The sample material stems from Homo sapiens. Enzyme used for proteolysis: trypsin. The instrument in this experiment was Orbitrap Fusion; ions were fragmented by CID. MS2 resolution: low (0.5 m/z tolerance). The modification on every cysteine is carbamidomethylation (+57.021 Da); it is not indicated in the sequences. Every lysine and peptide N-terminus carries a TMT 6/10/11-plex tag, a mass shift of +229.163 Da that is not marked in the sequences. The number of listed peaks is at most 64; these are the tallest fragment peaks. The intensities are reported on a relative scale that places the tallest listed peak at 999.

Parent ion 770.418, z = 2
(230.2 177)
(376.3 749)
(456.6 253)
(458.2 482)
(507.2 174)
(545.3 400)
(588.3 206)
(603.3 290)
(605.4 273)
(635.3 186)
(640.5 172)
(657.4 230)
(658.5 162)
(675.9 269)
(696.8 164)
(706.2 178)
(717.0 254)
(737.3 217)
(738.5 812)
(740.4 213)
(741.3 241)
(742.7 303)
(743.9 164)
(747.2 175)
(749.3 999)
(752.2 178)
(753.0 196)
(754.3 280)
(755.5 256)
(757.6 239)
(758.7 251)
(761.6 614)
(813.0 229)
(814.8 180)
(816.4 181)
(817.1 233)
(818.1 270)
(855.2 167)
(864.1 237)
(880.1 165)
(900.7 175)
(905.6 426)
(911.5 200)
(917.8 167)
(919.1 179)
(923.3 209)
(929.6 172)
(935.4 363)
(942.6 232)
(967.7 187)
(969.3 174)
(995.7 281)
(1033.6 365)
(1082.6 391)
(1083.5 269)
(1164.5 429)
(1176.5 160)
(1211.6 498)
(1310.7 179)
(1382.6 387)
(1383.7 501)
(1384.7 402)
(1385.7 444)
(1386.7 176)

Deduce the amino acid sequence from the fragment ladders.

Neutral mass 1538.821 Da (precursor m/z 770.418, 2+).

y ladder from the C-terminus, baseline water + proton = 19.018:
y1 376.3: +357.3 = K(+229.16)
y2 507.2: +130.9 = M
y3 635.3: +128.1 = Q
y4 749.3: +114.0 = N
y5 935.4: +186.1 = W
y6 1082.6: +147.2 = F
y7 1211.6: +129.0 = E
From: last y ion; to: whole peptide (MH+); difference: 328.2 = V with the terminal +229.16

b ions in order from the N-terminus, measured from a proton (1.007):
b2 458.2: +457.2 = possibly D + L/I, or E + V, or M + P, or N + N, after taking off the terminal +229.16
b3 605.4: +147.2 = F
b? 1033.6: +428.2 = possibly A + K(+229.16)
b? 1164.5: +130.9 = M
Delta mass, final b ion to full peptide (MH+ minus water): 357.3 = K(+229.16)

Spectrum assigned to VEFWNQMK (calc. 1538.832 Da).

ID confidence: 0.90
Annotation: y1 at 376.3, b2 at 458.2, y2 at 507.2, b3 at 605.4, y3 at 635.3, y4 at 749.3, prec-H2O++ at 761.6, y5 at 935.4, b6 at 1033.6, y6 at 1082.6, y6 iso1 at 1083.5, b7 at 1164.5, y7 at 1211.6